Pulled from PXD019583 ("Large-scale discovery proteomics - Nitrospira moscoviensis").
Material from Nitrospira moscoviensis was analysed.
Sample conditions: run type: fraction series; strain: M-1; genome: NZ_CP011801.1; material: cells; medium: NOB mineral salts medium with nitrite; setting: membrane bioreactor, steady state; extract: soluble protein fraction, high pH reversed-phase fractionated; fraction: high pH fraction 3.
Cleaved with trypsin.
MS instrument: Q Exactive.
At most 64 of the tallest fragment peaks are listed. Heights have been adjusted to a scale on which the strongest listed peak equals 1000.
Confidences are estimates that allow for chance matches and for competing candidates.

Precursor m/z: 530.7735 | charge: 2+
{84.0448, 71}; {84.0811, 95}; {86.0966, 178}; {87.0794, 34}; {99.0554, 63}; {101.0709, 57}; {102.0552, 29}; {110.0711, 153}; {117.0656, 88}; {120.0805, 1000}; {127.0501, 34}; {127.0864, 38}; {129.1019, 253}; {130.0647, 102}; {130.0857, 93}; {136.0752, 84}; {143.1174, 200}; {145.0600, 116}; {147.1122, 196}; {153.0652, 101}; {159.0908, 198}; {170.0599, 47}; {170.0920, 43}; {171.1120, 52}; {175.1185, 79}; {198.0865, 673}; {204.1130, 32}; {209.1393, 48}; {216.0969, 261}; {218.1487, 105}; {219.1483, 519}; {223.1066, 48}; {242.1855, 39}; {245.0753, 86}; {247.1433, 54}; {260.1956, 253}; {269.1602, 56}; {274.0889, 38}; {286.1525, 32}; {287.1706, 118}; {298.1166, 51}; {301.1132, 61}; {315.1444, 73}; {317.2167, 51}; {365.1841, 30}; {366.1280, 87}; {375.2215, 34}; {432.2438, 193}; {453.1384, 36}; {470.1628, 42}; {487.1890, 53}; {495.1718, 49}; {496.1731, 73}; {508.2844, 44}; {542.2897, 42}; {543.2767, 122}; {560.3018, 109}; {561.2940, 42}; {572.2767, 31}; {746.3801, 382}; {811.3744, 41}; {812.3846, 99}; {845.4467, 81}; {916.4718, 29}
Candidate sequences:
#1 GSAVWQGDLK	secure
Mods: none
Formula: C47H73N13O15
Mass error: -2.3 ppm
Intensity explained: 53%
Bonds covered: 8 of 9
Precursor neutral mass: 1059.532 Da
Stretches of unproven order: G1-S2
Fragment assignments: y1 = 147.11, y2 = 260.20, y3 = 375.22, y4 = 432.24, y5 = 560.30, y6 = 746.38, y7 = 845.45, b2 = 145.06, b3 = 216.10, y1-H2O = 129.10, y1-NH3 = 130.09, y2-H2O = 242.19, y5-H2O = 542.29, y5-NH3 = 543.28, y6-NH3^2+ = 365.18, b2-H2O = 127.05, b3-H2O = 198.09, a2 = 117.07, internal AV-CO = 143.12, internal AV = 171.11, internal VW = 286.15, internal QGD = 301.11, internal WQ = 315.14, internal WQGD = 487.19, immonium Q-NH3 = 84.04, immonium K-NH3 = 84.08, immonium L/I = 86.10, immonium Q = 101.07, immonium W = 159.09